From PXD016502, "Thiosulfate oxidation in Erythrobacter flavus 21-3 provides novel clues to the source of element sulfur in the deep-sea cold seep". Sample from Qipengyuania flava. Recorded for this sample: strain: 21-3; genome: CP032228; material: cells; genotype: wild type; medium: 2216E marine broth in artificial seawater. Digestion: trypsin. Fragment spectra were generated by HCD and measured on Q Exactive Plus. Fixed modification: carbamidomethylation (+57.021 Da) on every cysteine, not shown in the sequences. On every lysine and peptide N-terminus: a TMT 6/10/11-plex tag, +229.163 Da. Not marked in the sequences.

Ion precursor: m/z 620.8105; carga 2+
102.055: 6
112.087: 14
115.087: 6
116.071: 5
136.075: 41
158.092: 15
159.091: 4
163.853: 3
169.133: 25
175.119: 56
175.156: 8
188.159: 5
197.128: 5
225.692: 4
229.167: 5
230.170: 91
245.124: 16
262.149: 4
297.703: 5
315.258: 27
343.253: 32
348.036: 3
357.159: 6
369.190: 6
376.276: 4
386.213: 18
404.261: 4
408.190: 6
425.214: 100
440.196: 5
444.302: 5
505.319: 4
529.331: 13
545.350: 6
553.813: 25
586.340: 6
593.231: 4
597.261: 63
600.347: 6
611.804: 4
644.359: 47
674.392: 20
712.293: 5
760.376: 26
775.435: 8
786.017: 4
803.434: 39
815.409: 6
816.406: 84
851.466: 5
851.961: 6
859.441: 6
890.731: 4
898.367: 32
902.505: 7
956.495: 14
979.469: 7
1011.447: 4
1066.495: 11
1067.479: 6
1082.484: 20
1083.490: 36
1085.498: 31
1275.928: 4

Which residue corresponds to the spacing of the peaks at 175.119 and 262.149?
The spacing comes out at 87.030. That corresponds to serine (S), residue mass 87.032.

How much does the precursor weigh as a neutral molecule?
Neutral mass = 2 × (m/z − 1.00728) = 1239.606 Da.

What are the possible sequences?
IWDGDYSR (secure, 99%)

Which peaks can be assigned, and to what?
{"112.087": "Imm-R-NH3", "136.075": "Imm-Y", "158.092": "y1-NH3", "159.091": "Imm-W", "175.119": "y1", "230.170": "tag ion", "245.124": "y2-NH3", "262.149": "y2", "315.258": "a1", "343.253": "b1", "408.190": "y3-NH3", "425.214": "y3", "529.331": "b2", "597.261": "y5", "611.804": "p-H2O++", "644.359": "b3", "712.293": "y6", "816.406": "b5", "898.367": "y7", "979.469": "b6", "1066.495": "b7"}

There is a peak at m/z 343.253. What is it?
The ion b1 accounts for m/z 343.253: the first residue (I), charge 1+.

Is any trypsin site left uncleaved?
No missed sites.

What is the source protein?
Phosphoribosylaminoimidazole-succinocarboxamide synthase (purC, A0A222EVZ2), residues 183 to 190.

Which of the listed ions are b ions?
b1, b2, b3, b5, b6 and b7.